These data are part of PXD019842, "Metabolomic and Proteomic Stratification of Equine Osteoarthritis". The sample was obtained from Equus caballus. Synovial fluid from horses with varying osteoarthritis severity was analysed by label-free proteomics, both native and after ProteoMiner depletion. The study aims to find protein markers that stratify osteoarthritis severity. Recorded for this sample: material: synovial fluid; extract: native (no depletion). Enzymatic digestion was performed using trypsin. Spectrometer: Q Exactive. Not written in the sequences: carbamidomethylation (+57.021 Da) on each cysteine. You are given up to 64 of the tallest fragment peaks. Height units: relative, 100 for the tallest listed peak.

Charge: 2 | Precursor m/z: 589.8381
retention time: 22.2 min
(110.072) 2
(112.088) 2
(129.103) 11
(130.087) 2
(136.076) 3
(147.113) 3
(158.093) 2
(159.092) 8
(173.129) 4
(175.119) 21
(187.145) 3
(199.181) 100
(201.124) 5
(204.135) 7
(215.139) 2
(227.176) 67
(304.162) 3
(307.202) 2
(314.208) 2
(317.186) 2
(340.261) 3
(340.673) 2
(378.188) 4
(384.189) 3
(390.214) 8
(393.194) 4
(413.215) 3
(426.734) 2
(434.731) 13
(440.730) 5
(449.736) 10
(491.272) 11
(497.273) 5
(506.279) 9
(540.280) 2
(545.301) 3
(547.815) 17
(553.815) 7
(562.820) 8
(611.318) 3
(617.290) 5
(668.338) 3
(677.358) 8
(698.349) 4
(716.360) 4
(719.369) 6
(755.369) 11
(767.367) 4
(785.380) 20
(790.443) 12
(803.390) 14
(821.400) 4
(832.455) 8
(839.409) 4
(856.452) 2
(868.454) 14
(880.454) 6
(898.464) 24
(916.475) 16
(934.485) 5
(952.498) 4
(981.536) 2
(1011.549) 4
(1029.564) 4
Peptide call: ILLSSAK[Hex]ER
Conf.: high
Modified residues: a hexose on K7
Explained intensity: 39%
Bond coverage: 4 of 8
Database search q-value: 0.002
From protein: Albumin (ALB, P35747)
Residues: 212-220
Order taken from the database: S4-K7
Identified fragments:
199.18 → a2
227.18 → b2
175.12 → y1
934.49 → y7-18
839.41 → y6
821.40 → y6-18
952.50 → y7
304.16 → y2
340.26 → b3
112.09 → Imm-R-17
314.21 → int(LLS)
158.09 → y1-17